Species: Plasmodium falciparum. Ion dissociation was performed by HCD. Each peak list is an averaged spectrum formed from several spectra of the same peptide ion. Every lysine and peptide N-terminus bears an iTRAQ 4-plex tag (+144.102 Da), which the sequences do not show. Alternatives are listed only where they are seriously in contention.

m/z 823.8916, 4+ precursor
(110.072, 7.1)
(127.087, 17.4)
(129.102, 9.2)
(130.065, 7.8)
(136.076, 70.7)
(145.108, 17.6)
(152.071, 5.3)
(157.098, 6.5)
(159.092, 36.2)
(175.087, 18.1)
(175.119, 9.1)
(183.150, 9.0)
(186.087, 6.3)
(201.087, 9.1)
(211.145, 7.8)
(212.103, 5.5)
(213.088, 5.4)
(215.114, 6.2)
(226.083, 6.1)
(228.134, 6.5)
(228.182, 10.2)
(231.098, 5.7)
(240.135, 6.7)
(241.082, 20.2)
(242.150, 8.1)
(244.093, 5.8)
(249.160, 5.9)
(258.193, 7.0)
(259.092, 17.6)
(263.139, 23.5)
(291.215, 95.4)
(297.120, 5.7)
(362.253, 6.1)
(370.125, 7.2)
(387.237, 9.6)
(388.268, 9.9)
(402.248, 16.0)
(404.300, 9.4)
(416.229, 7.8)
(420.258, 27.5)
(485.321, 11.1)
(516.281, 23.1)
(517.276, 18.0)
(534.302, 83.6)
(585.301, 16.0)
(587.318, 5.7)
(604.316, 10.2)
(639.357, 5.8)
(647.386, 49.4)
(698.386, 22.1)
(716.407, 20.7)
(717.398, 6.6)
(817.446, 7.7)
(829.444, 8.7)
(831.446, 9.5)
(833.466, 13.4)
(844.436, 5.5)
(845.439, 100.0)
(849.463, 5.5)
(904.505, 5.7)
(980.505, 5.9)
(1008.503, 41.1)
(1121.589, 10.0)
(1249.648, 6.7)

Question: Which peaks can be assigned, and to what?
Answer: 291.215 (y1); 420.258 (y2); 534.302 (y3); 647.386 (y4); 849.463 (y5); 258.193 (b1); 387.237 (b2); 516.281 (b3); 845.439 (b6); 1008.503 (b7); 1121.589 (b8); 1249.648 (b9); 402.248 (y2-H2O); 517.276 (y3-NH3); 831.446 (y5-H2O); 416.229 (y5-H2O 2+); 585.301 (b4-H2O); 698.386 (b5-H2O); 817.446 (a6); 980.505 (a7); 186.087 (int NA); 201.087 (int AE); 226.083 (int NE-H2O); 228.134 (int IN); 231.098 (int EE-CO); 241.082 (int EE-H2O); 242.150 (int LQ); 244.093 (int NE); 259.092 (int EE); 136.076 (Imm-Y); 159.092 (Imm-W); 145.108 (whole tag)

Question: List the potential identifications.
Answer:
1. LEESLEYLQFM[+15.9949]QNAEEEEAW[+15.9949]INEK [99%]